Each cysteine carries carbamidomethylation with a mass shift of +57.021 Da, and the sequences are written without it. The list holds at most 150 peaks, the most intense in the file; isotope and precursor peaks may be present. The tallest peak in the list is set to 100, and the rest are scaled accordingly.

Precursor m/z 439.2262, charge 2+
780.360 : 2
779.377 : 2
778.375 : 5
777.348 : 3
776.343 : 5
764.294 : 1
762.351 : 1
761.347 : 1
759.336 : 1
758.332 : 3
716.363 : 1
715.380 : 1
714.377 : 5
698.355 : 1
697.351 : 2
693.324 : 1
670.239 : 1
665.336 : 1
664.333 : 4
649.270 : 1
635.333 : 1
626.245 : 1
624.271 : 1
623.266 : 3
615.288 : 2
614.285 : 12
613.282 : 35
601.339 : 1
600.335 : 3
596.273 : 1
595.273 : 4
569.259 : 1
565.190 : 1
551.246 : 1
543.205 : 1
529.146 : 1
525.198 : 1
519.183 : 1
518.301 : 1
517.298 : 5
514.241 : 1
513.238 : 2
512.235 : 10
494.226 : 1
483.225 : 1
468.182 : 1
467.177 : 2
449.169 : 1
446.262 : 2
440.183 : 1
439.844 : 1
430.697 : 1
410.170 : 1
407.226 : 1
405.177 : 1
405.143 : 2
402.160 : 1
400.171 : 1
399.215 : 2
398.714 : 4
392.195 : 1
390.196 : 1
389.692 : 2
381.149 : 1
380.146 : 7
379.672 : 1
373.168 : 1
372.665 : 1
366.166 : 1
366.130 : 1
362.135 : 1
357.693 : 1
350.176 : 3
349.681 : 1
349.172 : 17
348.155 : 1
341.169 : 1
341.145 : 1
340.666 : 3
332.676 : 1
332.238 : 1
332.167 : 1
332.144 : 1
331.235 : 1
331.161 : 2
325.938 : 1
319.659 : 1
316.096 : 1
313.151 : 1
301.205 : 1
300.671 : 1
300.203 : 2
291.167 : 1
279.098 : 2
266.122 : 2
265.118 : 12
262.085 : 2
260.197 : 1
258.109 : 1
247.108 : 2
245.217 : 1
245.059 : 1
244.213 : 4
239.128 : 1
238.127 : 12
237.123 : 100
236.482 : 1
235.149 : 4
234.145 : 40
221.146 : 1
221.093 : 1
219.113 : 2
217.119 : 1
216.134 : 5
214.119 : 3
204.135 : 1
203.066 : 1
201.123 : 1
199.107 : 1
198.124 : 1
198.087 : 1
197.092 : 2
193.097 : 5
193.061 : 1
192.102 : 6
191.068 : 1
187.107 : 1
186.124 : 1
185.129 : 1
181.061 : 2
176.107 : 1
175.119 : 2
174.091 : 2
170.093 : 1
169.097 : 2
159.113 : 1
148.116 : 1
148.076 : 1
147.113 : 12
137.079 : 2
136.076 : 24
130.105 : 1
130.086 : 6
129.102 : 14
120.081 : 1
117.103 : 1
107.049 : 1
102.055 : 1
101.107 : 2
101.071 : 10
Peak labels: imm(K) = 101.107, y1-H2O = 129.102, y1-NH3 = 130.086, y1-H2O 13C = 130.105, y1 = 147.113, y1 13C = 148.116, a2 = 186.124, b2-NH3 = 197.092, b2 = 214.119, y2 = 260.197, y3 = 331.235, y7-CH4SO++ = 357.693, y7++ = 389.692, y7++ 13C = 390.196, precursor-CH4SO++ = 407.226, y4 = 446.262, y5 = 517.298, y5 13C = 518.301, y6-CH4SO = 600.335, y6-CH4SO 13C = 601.339, y6 = 664.333, y6 13C = 665.336, y7-CH4SO = 714.377, y7-CH4SO 13C = 715.380, y7-NH3 = 761.347, y7 = 778.375, y7 13C = 779.377
Possible sequences:
* VNM(ox)ADALK (0.90)
Modifications: oxidation on M3
Formula: C36H64N10O13S
Calculated monoisotopic mass: 876.4375 Da
Precursor mass error: +0.4 ppm
Intensity explained: 16%
Bond coverage: 7 of 7
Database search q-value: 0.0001
Measured neutral mass: 876.438 Da
Order not shown by the fragments: none
Likely co-fragmented peptide: TYTYDSK (2+), giving y2 = 234.145, b2 = 265.118, y3 = 349.172, b3 = 366.166, y4 = 512.235, y5 = 613.282, y6 = 776.343

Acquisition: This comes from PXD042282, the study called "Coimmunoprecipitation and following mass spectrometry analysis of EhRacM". This sample is of Entamoeba histolytica HM-1:IMSS origin. Sample conditions: strain: HM-1:IMSS; material: trophozoites; genotype: empty vector (pEhEx-HA mock); treatment: DSP crosslinking; medium: BIS medium; extract: anti-HA co-immunoprecipitation eluate. The sample was digested using trypsin. Tandem mass spectra were obtained on Orbitrap Fusion Lumos.